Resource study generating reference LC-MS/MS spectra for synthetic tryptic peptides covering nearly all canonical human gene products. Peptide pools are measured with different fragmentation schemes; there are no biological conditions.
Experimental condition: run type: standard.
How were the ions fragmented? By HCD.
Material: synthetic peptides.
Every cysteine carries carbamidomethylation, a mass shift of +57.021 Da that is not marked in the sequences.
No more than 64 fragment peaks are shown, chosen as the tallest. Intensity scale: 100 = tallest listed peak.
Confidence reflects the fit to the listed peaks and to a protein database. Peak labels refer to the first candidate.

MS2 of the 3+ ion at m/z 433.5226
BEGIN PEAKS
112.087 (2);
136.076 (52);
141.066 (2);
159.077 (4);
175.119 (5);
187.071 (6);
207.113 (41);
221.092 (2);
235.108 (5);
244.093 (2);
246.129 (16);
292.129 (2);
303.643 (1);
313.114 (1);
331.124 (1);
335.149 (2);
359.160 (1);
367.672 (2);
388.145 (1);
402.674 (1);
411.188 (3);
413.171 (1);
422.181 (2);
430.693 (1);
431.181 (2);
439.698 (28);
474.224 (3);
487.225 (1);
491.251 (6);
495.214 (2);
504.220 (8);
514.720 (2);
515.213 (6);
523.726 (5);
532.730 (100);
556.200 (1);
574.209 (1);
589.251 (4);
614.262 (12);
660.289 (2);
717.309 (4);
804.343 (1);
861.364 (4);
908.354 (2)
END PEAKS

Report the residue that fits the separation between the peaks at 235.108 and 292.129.
The two peaks differ by 57.021; this matches glycine (G), residue mass 57.021.

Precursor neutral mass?
Take the m/z, subtract 1.00728, multiply what remains by 3, and you get 1297.546 Da.

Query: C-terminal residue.
Arginine, written R.

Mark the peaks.
m/z 175.119: y1 +R
m/z 491.251: y3 +CR
m/z 246.129: y3++
m/z 303.643: y4++ +D
m/z 367.672: y6++ +GA
m/z 411.188: y7++ +S
m/z 439.698: y8++ +G
m/z 504.220: y9++ +E
m/z 532.730: y10++ +G
m/z 614.262: y11++ +Y
m/z 235.108: b2 +AY
m/z 292.129: b3 +G
m/z 474.224: y3-NH3
m/z 589.251: y4-NH3
m/z 660.289: y5-NH3
m/z 717.309: y6-NH3
m/z 359.160: y6-NH3++
m/z 804.343: y7-NH3
m/z 402.674: y7-NH3++
m/z 861.364: y8-NH3
m/z 430.693: y8-H2O++
m/z 431.181: y8-NH3++
m/z 495.214: y9-H2O++
m/z 523.726: y10-H2O++
m/z 207.113: a2
m/z 159.077: internal-GE-CO
m/z 187.071: internal-GE
m/z 221.092: internal-YG
m/z 244.093: internal-GEG
m/z 331.124: internal-GEGS
m/z 112.087: immonium R-NH3
m/z 136.076: immonium Y

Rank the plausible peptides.
1. AYGEGSGADCRR, probability 99%

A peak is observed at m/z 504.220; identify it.
m/z 504.220 = y9++; the last 9 residues (EGSGADCRR), charge 2+.

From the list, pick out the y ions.
y1, y3, y4, y6, y7, y8, y9, y10 and y11.

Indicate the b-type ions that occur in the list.
b2 and b3.

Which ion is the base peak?
For m/z 532.730, the assignment is y10++: the last 10 residues (GEGSGADCRR), charge 2+.